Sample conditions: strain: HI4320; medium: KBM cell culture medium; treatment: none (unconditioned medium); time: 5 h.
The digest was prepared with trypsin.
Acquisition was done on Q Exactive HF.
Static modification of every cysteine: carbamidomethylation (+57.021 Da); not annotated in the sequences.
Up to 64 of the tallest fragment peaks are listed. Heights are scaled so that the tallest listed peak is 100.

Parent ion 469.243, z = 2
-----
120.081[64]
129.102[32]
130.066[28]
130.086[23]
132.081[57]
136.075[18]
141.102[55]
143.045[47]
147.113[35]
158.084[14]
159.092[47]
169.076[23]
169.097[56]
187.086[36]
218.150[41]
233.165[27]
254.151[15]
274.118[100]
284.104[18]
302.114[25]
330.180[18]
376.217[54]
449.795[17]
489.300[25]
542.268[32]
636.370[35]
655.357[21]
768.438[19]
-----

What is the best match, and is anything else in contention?
DWFLSAAK, high, 99%

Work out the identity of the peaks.
* 120.081 = immonium F
* 129.102 = y1-H2O
* 130.086 = y1-NH3
* 147.113 = y1
* 159.092 = immonium W
* 218.150 = y2
* 274.118 = a2
* 284.104 = b2-H2O
* 302.114 = b2
* 376.217 = y4
* 489.300 = y5
* 636.370 = y6

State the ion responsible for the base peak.
The m/z 274.118 peak is a2, meaning the first 2 residues (DW), charge 1+, minus CO.